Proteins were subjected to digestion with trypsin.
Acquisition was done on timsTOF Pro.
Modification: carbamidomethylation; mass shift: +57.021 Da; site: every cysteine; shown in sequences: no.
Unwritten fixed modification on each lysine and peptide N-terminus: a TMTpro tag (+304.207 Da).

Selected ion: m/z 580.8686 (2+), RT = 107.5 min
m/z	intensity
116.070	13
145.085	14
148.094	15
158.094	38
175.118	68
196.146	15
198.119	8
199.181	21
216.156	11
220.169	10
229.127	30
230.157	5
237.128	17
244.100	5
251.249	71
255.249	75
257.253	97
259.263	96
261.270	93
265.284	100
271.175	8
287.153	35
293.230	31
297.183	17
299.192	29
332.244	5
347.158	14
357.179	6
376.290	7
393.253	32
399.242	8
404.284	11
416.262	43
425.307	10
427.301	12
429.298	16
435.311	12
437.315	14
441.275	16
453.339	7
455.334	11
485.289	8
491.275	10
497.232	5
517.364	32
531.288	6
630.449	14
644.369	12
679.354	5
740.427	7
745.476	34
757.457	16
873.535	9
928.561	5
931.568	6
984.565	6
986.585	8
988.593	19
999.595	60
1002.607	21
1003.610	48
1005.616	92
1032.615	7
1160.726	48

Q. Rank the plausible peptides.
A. VLLDQLR
Est. probability: 99%

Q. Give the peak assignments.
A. y1 175.118 | prec 1160.726 | y3 416.262 | y1-NH3 158.094 | b4 745.476 | b2 517.364 | y6 757.457 | b3 630.449 | y5 644.369 | b1 404.284 | b5 873.535 | y3-NH3 399.242 | y2-NH3 271.175 | a1 376.290 | y6-NH3 740.427 | y4 531.288

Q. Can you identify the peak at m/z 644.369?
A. m/z 644.369 is identified as y5, representing the last 5 residues (LDQLR), charge 1+.

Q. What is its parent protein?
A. Adipocyte plasma membrane-associated protein (Apmap, G3H6Z8), residues 250 to 256.

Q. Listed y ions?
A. y1, y3, y4, y5 and y6.

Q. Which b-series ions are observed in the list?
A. b1, b2, b3, b4 and b5.